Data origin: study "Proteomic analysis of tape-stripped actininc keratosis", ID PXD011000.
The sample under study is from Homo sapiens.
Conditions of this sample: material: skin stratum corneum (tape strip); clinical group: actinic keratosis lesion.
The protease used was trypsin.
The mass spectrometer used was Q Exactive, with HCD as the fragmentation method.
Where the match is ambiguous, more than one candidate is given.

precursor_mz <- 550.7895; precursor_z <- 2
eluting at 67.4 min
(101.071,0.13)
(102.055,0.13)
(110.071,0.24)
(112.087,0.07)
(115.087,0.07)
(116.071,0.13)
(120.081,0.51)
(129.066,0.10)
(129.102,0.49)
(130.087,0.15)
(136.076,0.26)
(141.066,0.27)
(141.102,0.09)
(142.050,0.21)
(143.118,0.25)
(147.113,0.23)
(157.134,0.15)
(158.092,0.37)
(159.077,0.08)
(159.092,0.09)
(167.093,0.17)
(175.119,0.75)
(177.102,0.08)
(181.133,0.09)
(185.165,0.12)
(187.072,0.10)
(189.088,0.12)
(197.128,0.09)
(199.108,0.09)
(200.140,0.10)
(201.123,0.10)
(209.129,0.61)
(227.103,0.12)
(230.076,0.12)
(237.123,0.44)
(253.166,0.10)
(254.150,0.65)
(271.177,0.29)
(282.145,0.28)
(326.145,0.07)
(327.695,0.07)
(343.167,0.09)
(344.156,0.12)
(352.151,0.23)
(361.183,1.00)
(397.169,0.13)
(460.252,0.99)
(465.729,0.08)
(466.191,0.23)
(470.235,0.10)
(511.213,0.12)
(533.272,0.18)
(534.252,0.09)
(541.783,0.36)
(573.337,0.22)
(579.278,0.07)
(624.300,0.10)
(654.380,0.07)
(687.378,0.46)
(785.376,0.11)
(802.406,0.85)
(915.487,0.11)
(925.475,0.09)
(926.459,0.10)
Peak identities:
ion	m/z
y1	175.119
y3	361.183
y4	460.252
y5	573.337
y6	687.378
y7	802.406
y8	915.487
b8	926.459
y3-17	344.156
y7-17	785.376
b2-17	282.145
b3-17	397.169
b4-17	511.213
b5-17	624.300
a1	158.092
a2	271.177
parent-18^2	541.783
int(GE-28)	159.077
int(GE)	187.072
int(DN)	230.076
imm. Q	101.071
imm. E	102.055
imm. R-17	112.087
Rank 1: [Carbamidomethyl]-QLDNIVGER
Chance of being right: 0.60
Other candidates: something unlisted (0.40)
Observed mass: 1099.564 Da